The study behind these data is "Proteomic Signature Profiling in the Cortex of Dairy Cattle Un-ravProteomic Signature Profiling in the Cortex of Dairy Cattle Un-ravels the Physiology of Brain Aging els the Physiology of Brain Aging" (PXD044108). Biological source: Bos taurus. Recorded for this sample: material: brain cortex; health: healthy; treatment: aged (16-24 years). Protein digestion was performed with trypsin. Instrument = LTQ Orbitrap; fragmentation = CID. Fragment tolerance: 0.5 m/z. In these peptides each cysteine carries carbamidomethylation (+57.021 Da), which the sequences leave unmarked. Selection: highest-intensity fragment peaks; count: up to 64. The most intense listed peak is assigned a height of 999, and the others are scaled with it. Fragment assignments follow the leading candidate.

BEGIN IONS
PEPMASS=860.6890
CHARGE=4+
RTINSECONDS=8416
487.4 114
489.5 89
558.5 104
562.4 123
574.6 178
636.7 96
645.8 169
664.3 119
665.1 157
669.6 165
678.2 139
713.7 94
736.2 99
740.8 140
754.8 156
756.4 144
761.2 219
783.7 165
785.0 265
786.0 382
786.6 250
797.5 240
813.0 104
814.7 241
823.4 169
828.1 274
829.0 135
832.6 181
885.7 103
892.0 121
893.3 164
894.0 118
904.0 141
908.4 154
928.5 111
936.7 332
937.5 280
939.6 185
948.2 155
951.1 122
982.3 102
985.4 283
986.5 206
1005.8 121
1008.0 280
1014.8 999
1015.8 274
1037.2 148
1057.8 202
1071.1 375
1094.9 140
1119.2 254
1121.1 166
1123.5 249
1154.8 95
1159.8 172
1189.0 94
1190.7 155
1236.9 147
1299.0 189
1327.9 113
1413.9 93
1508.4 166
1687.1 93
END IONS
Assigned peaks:
  936.7 y16^2
  1014.8 y18^2
  1071.1 y19^2
  1008.0 y26^3
  785.0 b14^2
  1327.9 b24^2
  786.0 y13^2 or y6
  893.3 b8-18 or y15^2
Peptide matches:
1. AAEFHKLNCEVLGVSVDSQFTHLAWINTPR (0.90)
Monoisotopic mass: 3438.7143 Da
Error: +3.7 ppm
From protein: Peroxiredoxin-2 (PRDX2, Q9BGI3)
Residues: 63-92
Taxon: Bos taurus